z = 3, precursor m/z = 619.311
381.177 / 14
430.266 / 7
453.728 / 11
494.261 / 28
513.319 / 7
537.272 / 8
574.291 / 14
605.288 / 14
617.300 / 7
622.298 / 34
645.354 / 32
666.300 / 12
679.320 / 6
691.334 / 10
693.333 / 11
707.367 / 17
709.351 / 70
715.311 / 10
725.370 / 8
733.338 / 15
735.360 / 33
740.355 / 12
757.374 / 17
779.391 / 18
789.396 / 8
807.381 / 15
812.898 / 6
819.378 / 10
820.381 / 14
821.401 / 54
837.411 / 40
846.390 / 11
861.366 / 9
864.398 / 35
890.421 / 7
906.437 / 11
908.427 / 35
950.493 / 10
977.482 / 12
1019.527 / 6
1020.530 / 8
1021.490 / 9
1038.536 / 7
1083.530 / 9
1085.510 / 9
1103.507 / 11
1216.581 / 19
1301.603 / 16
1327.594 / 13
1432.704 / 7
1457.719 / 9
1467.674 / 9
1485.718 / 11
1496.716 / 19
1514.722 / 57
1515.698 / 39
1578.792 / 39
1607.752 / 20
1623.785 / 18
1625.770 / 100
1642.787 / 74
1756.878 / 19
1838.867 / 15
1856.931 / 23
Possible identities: {"TLQGLEIELQSQLSM(ox)K plus a sodium ion in place of a proton (+21.982 Da), site not determined": 0.20, "TIQGLEIELQSQLSM(ox)K plus a sodium ion in place of a proton (+21.982 Da), site not determined": 0.20}
The sequence fits with Ile and with Leu.
Precursor neutral mass: 1854.911 Da
Explained peaks, assuming the first: 381.177 y_3 +SM(ox)K; 494.261 y_4 +L; 709.351 y_6 +SQ; 837.411 y_7 +Q; 950.493 y_8 +L; 757.374 y_13++; 821.401 y_14++ +Q; 906.437 b_8; 1019.527 b_9 +L; 605.288 y_5-NH3; 645.354 y_6-CH4SO; 691.334 y_6-H2O; 820.381 y_7-NH3; 1496.716 y_13-NH3; 1623.785 y_14-H2O; 812.898 y_14-NH3++

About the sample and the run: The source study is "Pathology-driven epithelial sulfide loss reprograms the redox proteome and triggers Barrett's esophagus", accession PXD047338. The biological source of the sample is Homo sapiens. The sample: material: esophageal biopsy. The sample was digested using trypsin. Measurements were performed with timsTOF Pro 2 as the instrument.